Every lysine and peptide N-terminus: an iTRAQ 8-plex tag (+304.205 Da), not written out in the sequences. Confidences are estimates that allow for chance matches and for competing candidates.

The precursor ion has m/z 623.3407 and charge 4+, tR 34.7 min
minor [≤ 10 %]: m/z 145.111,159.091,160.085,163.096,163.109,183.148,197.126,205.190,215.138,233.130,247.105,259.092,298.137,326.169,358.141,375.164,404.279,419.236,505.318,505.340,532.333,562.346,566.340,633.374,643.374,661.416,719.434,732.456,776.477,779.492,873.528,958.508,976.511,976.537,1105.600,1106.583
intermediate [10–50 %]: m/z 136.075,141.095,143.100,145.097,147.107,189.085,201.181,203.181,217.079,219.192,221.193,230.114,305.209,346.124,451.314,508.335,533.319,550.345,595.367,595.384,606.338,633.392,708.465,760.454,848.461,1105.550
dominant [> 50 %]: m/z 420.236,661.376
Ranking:
  DLQVSEEITQYTALSGK, confident
Precursor error: -5.5 ppm | Share of listed intensity explained: 53% | Cleavages seen: 9 of 16 | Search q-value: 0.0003 | Protein: Twitching motility protein PilT (TEU_08705, A0A097QVB1) | Position in protein: 891-907 | Residues the ladder does not order: V4-E6, I8-T12, A13-L14
Peak assignments: {"imm(Y)": 136.075, "int(SE-CO)": 189.085, "int(IT-H2O)": 197.126, "int(IT)": 215.138, "int(SE)": 217.079, "int(TQ)": 230.114, "int(EE)": 259.092, "whole tag": 305.209, "int(SEE)": 346.124, "b1": 420.236, "y1": 451.314, "y2": 508.335, "b2": 533.319, "y3": 595.367, "b3": 661.376, "y5": 779.492, "b6-H2O": 958.508, "b6": 976.511, "b7": 1105.550}
Probable second peptide in the scan: VSDLEFPPLDK (3+), giving y2 566.340, b3 606.338, y4 776.477, b5 848.461, y5 873.528

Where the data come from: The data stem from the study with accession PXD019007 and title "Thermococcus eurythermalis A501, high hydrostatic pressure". Organism of origin: Thermococcus eurythermalis. Digested with trypsin. The data come from TripleTOF 5600.